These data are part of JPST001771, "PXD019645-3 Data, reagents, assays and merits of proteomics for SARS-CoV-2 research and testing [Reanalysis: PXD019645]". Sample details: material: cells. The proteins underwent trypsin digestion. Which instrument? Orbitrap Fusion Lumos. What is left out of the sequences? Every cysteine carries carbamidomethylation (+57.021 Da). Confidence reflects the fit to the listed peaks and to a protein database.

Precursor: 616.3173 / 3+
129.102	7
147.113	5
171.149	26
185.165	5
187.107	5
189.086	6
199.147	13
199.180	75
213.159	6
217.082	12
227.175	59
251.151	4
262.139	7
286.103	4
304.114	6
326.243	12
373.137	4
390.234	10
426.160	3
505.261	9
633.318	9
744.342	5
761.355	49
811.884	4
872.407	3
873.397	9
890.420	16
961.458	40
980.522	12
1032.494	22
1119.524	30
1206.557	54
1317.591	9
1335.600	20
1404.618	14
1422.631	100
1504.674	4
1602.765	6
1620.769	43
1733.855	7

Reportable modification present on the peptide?
Nope.

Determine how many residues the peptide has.
Residues: 17.

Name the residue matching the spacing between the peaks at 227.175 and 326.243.
Taking the difference yields 99.068, in agreement with valine (V), residue mass 99.068.

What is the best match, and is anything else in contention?
LLVVSESSAAQEQDKDK
Confidence: 0.99

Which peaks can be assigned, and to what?
* 129.10 = y1-H2O
* 147.11 = y1
* 185.17 = int. LV-CO
* 187.11 = y3-NH3(2+)
* 189.09 = int. SE-CO
* 199.18 = a2
* 213.16 = int. LV
* 217.08 = int. SE
* 227.18 = b2
* 262.14 = y2
* 286.10 = int. SES-H2O
* 304.11 = int. SES
* 326.24 = b3
* 373.14 = int. EQD
* 390.23 = y3
* 505.26 = y4
* 633.32 = y5
* 761.36 = y14(2+)
* 872.41 = y7-H2O
* 873.40 = y7-NH3
* 890.42 = y7
* 961.46 = y8
* 1032.49 = y9
* 1119.52 = y10
* 1206.56 = y11
* 1317.59 = y12-H2O
* 1335.60 = y12
* 1404.62 = y13-H2O
* 1422.63 = y13
* 1504.67 = y14-NH3
* 1602.77 = y15-H2O
* 1620.77 = y15
* 1733.86 = y16

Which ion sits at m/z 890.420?
You are looking at y7 at m/z 890.420, which corresponds to the last 7 residues (QEQDKDK), charge 1+.

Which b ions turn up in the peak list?
b2 and b3.

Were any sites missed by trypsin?
The missed-cleavage count is 1, with no cut after K15.

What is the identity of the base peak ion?
For m/z 1422.631, the assignment is y13: the last 13 residues (SESSAAQEQDKDK), charge 1+.